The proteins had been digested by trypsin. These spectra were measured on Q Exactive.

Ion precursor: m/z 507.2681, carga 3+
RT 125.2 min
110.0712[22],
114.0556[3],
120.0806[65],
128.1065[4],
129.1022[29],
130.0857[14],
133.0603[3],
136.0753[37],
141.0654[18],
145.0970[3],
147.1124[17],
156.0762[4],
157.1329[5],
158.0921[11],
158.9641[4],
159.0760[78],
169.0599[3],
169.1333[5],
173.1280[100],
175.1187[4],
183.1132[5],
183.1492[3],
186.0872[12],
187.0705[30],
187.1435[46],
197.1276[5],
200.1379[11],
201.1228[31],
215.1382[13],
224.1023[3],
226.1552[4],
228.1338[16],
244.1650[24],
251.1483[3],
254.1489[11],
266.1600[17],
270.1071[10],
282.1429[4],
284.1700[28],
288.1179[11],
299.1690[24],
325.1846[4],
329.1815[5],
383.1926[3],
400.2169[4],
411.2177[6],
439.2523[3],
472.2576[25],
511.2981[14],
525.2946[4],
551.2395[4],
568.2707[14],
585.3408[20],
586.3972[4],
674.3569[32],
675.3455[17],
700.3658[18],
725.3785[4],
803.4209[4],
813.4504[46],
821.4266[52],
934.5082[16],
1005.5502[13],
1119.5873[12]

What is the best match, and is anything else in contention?
DATLNALFYNIHK
Assignment confidence: very strong

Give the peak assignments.
110.0712 is immonium H, 120.0806 is immonium F, 129.1022 is y1-H2O, 130.0857 is y1-NH3, 136.0753 is immonium Y, 147.1124 is y1, 158.0921 is internal NA-CO, 159.0760 is a2, 169.0599 is b2-H2O, 186.0872 is internal NA, 187.0705 is b2, 187.1435 is internal TL-CO, 197.1276 is internal TL-H2O, 200.1379 is internal LN-CO, 215.1382 is internal TL, 228.1338 is internal LN, 251.1483 is internal IH, 266.1600 is y2-H2O, 270.1071 is b3-H2O, 284.1700 is y2, 288.1179 is b3, 299.1690 is internal LNA, 329.1815 is internal TLN, 383.1926 is b4-H2O, 400.2169 is internal ATLN, 411.2177 is y6^2, 511.2981 is y4, 568.2707 is b6-H2O, 674.3569 is y5, 821.4266 is y6, 934.5082 is y7, 1005.5502 is y8, 1119.5873 is y9

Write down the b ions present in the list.
b2 and b3.